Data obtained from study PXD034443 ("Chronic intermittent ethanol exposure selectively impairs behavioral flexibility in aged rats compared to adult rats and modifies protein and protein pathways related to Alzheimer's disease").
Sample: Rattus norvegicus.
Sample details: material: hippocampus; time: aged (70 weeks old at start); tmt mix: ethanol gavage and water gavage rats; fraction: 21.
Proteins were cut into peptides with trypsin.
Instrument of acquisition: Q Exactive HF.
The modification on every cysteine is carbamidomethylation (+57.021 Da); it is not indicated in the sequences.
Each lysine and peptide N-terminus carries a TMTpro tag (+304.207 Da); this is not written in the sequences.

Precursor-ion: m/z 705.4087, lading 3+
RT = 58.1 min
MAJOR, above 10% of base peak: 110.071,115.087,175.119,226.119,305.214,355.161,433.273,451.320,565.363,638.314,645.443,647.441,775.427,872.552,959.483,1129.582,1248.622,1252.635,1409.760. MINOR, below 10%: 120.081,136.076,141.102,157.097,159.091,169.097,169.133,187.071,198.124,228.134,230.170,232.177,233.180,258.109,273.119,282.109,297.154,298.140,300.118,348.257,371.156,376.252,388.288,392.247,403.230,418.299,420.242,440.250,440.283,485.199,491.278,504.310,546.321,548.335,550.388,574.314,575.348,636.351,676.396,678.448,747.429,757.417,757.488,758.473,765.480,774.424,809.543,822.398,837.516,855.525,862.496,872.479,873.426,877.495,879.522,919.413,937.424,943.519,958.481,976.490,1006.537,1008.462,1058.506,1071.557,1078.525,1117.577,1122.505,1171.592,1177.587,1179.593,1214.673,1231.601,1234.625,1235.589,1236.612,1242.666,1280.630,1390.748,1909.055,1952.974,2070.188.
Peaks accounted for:
  451.32 y1
  550.39 y2
  647.44 y3
  872.55 y5
  376.25 b1
  504.31 b2
  575.35 b3
  775.43 b5
  872.48 b6
  943.52 b7
  1129.58 b9
  1242.67 b10
  757.49 y4-H2O
  758.47 y4-NH3
  855.53 y5-NH3
  757.42 b5-H2O
  348.26 a1
  747.43 a5
  1214.67 a10
  258.11 AEG internal
  298.14 EAP internal
  355.16 PAEG internal
  305.21 cleaved tag
Rank 1: AQAEAPAEGLPQPVK (0.99)
Molecular formula: C82[13C]14H158N20[15N]4O28; Calculated monoisotopic mass: 2113.2028 Da; Mass error: +0.7 ppm; Explained intensity: 34%; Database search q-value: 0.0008